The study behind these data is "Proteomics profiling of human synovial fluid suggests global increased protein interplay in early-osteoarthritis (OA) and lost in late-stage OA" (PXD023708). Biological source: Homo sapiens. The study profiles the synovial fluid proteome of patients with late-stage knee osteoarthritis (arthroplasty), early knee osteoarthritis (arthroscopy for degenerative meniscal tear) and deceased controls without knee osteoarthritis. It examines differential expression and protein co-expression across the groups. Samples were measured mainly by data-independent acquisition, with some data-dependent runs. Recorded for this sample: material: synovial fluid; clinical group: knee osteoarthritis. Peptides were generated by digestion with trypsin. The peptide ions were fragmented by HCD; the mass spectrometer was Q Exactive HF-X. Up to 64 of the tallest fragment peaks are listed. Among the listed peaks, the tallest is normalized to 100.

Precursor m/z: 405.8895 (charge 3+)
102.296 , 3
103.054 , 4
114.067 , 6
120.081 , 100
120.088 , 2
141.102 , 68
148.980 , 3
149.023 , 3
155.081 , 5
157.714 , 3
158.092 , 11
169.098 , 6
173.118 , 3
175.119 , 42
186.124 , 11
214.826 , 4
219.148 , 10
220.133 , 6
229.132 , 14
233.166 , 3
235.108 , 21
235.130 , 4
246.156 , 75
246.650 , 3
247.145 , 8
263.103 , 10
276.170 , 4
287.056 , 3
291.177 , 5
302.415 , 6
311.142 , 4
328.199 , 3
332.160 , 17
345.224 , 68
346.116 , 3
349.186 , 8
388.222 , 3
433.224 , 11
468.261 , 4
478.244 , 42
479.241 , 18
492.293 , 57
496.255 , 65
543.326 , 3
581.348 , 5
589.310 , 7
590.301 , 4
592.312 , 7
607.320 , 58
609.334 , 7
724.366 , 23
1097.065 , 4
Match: (cam)-KYFIDFVAR (70%) or K(cam)YFIDFVAR (20%)
The doubt is over which residue is modified.
From protein: Kininogen-1 (KNG1, P01042); Residues: 316-324; Organism: Homo sapiens
Fragment ions under the best match: 120.081 immonium F | 246.156 y2+ | 345.224 y3+ | 496.255 b3+ | 607.320 y5+ | 492.293 y4+ | 175.119 y1+ | 478.244 b3-H2O+ | 724.366 b5+ | 235.108 internal-DF-CO | 332.160 b2-NH3+ | 229.132 y2-NH3+ | 186.124 b1+ | 158.092 y1-NH3+ | 219.148 internal-FV-CO | 263.103 internal-DF | 349.186 b2+ | 247.145 internal-FV | 589.310 y5-H2O+ | 609.334 b4+ | 592.312 b4-NH3+ | 581.348 a4+ | 311.142 internal-YF | 468.261 a3+ | 328.199 y3-NH3+ | 246.650 y4++ | 173.118 y3++